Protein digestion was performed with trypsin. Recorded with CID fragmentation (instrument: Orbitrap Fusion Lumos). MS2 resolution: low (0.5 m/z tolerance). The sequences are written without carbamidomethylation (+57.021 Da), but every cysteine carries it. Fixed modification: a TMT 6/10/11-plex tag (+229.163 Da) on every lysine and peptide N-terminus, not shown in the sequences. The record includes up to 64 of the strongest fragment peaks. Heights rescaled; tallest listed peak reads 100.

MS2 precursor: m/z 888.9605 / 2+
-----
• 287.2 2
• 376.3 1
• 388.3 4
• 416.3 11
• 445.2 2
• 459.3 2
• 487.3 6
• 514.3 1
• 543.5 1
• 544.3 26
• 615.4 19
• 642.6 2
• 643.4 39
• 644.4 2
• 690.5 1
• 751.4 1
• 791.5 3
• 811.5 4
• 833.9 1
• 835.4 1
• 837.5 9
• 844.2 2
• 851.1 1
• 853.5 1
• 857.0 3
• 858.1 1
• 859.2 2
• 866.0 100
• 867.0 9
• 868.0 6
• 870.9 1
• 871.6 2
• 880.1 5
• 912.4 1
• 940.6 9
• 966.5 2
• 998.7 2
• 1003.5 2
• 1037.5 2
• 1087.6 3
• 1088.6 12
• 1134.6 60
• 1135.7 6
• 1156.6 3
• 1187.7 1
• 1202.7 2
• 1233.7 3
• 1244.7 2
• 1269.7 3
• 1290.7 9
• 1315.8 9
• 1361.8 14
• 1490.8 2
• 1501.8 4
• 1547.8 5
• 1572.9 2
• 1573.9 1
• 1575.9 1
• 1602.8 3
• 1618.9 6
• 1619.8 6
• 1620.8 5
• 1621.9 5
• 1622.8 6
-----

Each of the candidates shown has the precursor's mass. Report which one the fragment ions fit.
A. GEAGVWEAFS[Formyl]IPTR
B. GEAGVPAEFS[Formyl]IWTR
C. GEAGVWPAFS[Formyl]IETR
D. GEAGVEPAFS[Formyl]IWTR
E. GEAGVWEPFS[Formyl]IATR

Answer: B, GEAGVPAEFS[Formyl]IWTR. b and y ions matched in the spectrum: 12 for A, 21 for B, 13 for C, 18 for D and 13 for E.

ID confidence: 90%
Ions assigned: {"b1": 287.2, "a2": 388.3, "b2": 416.3, "b3": 487.3, "b4": 544.3, "a5": 615.4, "b5": 643.4, "b5 13C": 644.4, "y5": 690.5, "b7": 811.5, "y6": 837.5, "prec-H2O++": 880.1, "b8": 940.6, "b9": 1087.6, "y9": 1134.6, "y9 13C": 1135.7, "b10": 1202.7, "y10": 1233.7, "y11": 1290.7, "b11": 1315.8, "y12": 1361.8, "y13": 1490.8, "b12": 1501.8, "b13": 1602.8}